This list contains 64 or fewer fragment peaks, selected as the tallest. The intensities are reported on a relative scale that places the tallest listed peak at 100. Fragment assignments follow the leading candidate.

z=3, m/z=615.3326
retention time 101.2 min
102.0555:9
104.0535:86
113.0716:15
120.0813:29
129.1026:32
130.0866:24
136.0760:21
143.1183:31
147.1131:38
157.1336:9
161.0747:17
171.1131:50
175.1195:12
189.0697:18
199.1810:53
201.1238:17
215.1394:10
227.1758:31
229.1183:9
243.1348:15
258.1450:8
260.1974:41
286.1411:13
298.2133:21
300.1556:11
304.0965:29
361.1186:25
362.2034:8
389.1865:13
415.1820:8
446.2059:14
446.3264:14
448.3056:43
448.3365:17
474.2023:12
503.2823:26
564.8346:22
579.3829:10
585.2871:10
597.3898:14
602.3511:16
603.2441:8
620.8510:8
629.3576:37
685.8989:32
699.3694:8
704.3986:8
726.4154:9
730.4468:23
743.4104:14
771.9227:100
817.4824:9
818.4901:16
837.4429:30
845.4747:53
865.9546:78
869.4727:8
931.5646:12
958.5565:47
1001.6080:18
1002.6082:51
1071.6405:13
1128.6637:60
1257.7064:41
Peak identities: imm E at 102.0555; imm M at 104.0535; y1-H2O at 129.1026; y1-NH3 at 130.0866; a2 at 143.1183; y1 at 147.1131; GM-CO internal at 161.0747; b2 at 171.1131; GM internal at 189.0697; LI-CO internal at 199.1810; DI-CO internal at 201.1238; IE-CO internal at 215.1394; LI internal at 227.1758; DI internal at 229.1183; IE internal at 243.1348; y2 at 260.1974; GDI internal at 286.1411; IEG internal at 300.1556; MGD internal at 304.0965; GMGD internal at 361.1186; GDIE internal at 415.1820; a5 at 446.2059; b5 at 474.2023; y4 at 503.2823; y10++ at 564.8346; y5 at 602.3511; y11++ at 629.3576; y12++ at 685.8989; y6 at 730.4468; y13++ at 743.4104; y14++ at 771.9227; y15++ at 837.4429; y7 at 845.4747; y16++ at 865.9546; y8 at 958.5565; y9 at 1071.6405; y10 at 1128.6637; y11 at 1257.7064
Proposed peptide: LGMGDIEGLIDKVNELK
Probability correct: 0.99
Modified residues: none
Chemical formula: C80H138N20O27S
Calculated monoisotopic mass: 1842.9761 Da
Error: -0.1 ppm
Bonds covered: 15 of 16
Observed mass: 1842.976 Da
Order not fixed by the main ion series: N14-E15

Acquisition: The sample comes from Homo sapiens. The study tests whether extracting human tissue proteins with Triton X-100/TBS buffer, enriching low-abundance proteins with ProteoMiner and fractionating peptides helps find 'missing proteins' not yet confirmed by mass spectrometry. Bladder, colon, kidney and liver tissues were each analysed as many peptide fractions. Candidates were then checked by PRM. Experimental condition: material: kidney tissue; method: LC-MS/MS, Q Exactive HF. These are HCD spectra.